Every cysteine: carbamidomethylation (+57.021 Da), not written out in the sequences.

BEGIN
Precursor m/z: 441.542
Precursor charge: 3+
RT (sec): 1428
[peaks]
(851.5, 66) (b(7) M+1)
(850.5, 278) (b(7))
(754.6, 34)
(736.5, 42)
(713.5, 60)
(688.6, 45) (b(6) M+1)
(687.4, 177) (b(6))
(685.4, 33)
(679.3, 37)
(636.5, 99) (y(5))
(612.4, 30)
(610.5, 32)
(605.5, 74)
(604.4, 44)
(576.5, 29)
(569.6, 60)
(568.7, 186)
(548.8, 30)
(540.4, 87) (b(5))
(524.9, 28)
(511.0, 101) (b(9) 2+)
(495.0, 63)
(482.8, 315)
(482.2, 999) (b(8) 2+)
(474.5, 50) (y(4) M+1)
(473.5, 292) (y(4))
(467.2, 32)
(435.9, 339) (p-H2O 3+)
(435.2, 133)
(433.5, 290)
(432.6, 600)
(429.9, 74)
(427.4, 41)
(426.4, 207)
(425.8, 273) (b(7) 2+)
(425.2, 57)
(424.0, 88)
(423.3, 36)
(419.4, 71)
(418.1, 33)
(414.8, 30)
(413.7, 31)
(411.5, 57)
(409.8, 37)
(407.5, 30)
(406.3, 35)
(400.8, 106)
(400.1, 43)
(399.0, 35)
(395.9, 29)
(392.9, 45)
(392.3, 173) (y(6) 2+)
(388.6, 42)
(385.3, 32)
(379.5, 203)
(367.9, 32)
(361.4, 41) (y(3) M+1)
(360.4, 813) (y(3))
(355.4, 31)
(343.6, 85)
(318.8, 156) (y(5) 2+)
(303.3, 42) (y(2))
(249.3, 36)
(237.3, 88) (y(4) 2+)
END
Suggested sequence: HASDEFYLGQR 99%
Chemical formula: C58H83N17O19 | Matched intensity: 53% | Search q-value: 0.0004 | Neutral mass: 1321.604 Da

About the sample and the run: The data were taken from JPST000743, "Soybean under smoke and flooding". The study asks how plant-derived smoke affects early growth of soybean and its tolerance to flooding. Soybean seedlings were treated with 2000 ppm plant-derived smoke or left untreated, with or without flooding stress, and roots including hypocotyl were analysed by gel-free/label-free proteomics and metabolomics. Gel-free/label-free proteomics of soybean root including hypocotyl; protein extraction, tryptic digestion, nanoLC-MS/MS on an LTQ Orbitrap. The sample: organism: Glycine max. Proteolytic enzyme: trypsin. MS used: LTQ Orbitrap. Fragment tolerance: 0.5 m/z.